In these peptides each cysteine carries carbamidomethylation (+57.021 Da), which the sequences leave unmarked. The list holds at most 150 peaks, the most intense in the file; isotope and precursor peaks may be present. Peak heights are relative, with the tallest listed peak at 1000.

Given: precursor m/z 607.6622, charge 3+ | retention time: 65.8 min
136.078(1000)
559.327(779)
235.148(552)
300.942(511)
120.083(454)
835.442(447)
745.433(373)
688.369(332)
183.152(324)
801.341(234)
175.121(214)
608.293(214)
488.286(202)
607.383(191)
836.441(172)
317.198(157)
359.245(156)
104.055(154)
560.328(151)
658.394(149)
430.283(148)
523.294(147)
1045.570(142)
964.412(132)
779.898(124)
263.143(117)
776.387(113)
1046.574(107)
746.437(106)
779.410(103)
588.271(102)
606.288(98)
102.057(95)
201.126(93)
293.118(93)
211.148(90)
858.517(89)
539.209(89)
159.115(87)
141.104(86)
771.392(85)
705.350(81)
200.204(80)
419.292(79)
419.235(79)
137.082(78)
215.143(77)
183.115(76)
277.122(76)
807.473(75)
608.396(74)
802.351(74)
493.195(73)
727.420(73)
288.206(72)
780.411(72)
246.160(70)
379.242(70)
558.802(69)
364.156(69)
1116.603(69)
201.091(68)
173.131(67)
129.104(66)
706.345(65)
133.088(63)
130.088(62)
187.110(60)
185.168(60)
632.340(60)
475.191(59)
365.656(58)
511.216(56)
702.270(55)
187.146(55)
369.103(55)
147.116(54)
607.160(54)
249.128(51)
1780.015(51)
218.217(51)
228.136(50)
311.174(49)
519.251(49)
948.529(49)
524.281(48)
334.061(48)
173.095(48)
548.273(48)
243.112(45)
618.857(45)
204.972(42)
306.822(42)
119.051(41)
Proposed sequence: EAYELVAPIFEEIAAR (prob. 99%)
Modifications: none
Formula: C84H129N19O26
Precursor mass error: +16.0 ppm
Source protein: 6-phosphogluconate dehydrogenase, decarboxylating (gndA, A0A1D2LDY5)
Species: Brochothrix thermosphacta
Measured neutral mass: 1819.965 Da
Order taken from the database: E1-A2, L5-V6
Labelled peaks: 175.121: y1; 246.160: y2; 317.198: y3; 430.283: y4; 559.327: y5; 688.369: y6; 835.442: y7; 948.529: y8; 1045.570: y9; 523.294: y9^2; 1116.603: y10; 558.802: y10^2; 201.091: b2; 364.156: b3; 493.195: b4; 705.350: b6; 776.387: b7; 475.191: b4-H2O; 588.271: b5-H2O; 102.057: a1; 173.095: a2; 183.152: int(PI-CO); 211.148: int(PI); 249.128: int(FE-CO); 277.122: int(FE); 293.118: int(YE); 519.251: int(IFEE); 120.083: imm(F); 136.078: imm(Y); 137.082: imm(Y)+i; 560.328: y5+i; 836.441: y7+i; 1046.574: y9+i

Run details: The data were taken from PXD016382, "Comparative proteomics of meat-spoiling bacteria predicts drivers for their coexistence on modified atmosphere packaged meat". Experimental condition: material: bacterial cells; medium: meat simulation medium; time: exponential growth phase. The peptides result from digestion with trypsin. Spectra were recorded on Q Exactive HF-X using HCD fragmentation.